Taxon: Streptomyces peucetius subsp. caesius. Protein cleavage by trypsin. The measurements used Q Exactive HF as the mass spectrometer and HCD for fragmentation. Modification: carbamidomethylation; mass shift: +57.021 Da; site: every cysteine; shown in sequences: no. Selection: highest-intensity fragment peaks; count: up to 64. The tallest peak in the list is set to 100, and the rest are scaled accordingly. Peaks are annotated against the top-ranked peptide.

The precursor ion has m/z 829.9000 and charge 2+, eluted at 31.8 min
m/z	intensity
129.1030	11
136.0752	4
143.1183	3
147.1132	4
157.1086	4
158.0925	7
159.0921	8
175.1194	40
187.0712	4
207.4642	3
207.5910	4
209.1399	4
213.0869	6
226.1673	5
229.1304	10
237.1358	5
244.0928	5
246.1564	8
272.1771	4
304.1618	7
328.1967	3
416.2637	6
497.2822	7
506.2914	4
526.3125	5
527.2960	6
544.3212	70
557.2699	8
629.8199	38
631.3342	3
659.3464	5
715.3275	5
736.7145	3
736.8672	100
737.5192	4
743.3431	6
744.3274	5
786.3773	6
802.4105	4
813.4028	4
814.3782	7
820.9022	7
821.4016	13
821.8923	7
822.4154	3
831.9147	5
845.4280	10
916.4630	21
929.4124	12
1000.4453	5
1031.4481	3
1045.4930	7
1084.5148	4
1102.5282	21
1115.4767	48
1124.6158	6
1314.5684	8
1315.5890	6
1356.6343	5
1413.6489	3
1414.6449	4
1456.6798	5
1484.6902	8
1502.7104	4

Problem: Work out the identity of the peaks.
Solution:
175.12 y1 +R
246.16 y2 +A
416.26 y4 +AV
544.32 y5 +Q
659.35 y6 +D
845.43 y7 +W
916.46 y8 +A
1045.49 y9 +E
1102.53 y10 +G
629.82 y11++ +R
736.87 y13++ +VD
187.07 b2 +AD
557.27 b5 +VDR
743.34 b7 +GE
814.38 b8 +A
1000.45 b9 +W
1115.48 b10 +D
1314.57 b12 +QA
1413.65 b13 +V
1484.69 b14 +A
157.11 y1-H2O
158.09 y1-NH3
229.13 y2-NH3
328.20 y3-NH3
527.30 y5-NH3
1084.51 y10-H2O
1356.63 y12-NH3
786.38 a8
1456.68 a14
820.90 prec-H2O++
244.09 int(DQ)
159.09 W immonium
821.40 prec-H2O++ 13C
1414.64 b13 13C

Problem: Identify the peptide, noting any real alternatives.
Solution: ADVDRGEAWDQAVAR
Conf.: 0.99
Not ruled out: n/a

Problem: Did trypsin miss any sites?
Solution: The count is 1, after R5.